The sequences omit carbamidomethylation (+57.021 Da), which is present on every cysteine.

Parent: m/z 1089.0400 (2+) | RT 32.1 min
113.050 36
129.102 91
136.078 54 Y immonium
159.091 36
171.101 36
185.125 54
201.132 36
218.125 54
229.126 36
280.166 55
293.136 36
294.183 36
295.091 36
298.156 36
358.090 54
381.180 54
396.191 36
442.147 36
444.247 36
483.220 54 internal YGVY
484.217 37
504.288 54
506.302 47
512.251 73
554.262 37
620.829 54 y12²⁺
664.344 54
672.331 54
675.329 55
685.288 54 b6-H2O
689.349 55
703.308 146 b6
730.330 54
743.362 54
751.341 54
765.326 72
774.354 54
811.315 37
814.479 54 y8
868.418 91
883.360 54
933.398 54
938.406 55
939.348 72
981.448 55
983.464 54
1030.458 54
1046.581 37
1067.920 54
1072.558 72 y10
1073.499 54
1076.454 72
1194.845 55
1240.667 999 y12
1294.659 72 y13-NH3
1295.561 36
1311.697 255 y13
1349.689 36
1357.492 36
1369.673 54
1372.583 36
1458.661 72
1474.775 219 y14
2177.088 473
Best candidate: YGYGVYYAPAEEAANAALKR
Estimated confidence: 0.90
PTMs: none; Formula: C100H145N25O30; Share of listed intensity explained: 40%; Bonds covered: 5 of 19

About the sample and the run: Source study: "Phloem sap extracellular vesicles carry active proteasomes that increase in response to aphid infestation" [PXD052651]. The sample comes from Cucumis melo var. momordica. Conditions of this sample: material: phloem sap extracellular vesicles. Digestion: trypsin. Acquisition instrument: TripleTOF 5600.